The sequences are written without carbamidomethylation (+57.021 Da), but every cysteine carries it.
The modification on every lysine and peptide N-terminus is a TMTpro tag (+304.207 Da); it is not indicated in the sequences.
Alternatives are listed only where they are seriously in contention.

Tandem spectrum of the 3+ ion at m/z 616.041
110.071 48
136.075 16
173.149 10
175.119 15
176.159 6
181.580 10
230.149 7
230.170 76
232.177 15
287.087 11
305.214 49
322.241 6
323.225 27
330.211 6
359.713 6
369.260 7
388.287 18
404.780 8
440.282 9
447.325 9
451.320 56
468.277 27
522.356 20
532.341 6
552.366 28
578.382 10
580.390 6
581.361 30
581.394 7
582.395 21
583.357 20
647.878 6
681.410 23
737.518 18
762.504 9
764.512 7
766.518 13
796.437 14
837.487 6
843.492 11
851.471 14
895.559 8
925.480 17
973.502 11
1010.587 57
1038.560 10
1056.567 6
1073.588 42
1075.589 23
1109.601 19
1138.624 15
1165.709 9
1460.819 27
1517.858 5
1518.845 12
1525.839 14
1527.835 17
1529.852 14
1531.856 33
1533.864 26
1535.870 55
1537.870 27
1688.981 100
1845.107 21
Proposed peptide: KALEDETK
Assignment confidence: very high
Modifications: only the fixed ones
Molecular formula: C63[13C]21H143N13[15N]6O25
Monoisotopic mass: 1845.1029 Da
Explained intensity: 22%
Bonds covered: 7 of 7
Source protein: Myosin-10 (Myh10, Q61879)
Position in protein: 1181-1188
Taxon: Mus musculus
Assignments:
110.071 48 ?
136.075 16 ?
173.149 10 ?
175.119 15 ?
176.159 6 ?
181.580 10 ?
230.149 7 ?
230.170 76 ?
232.177 15 ?
287.087 11 ?
305.214 49 whole tag
322.241 6 ?
323.225 27 ?
330.211 6 ?
359.713 6 ?
369.260 7 b1++
388.287 18 ?
404.780 8 b2++
440.282 9 ?
447.325 9 ?
451.320 56 y1
468.277 27 ?
522.356 20 ?
532.341 6 ?
552.366 28 y2
578.382 10 ?
580.390 6 ?
581.361 30 ?
581.394 7 ?
582.395 21 ?
583.357 20 b5++
647.878 6 b6++
681.410 23 y3
737.518 18 b1
762.504 9 ?
764.512 7 ?
766.518 13 ?
796.437 14 y4
837.487 6 ?
843.492 11 ?
851.471 14 ?
895.559 8 ?
925.480 17 y5
973.502 11 ?
1010.587 57 ?
1038.560 10 y6
1056.567 6 ?
1073.588 42 ?
1075.589 23 ?
1109.601 19 y7
1138.624 15 ?
1165.709 9 b5
1460.819 27 ?
1517.858 5 ?
1518.845 12 ?
1525.839 14 ?
1527.835 17 ?
1529.852 14 ?
1531.856 33 ?
1533.864 26 ?
1535.870 55 ?
1537.870 27 ?
1688.981 100 ?
1845.107 21 ?

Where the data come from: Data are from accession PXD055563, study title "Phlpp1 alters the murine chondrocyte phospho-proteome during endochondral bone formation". The sample under study is from Mus musculus. Enzyme used for proteolysis: trypsin. Run on Orbitrap Fusion Lumos.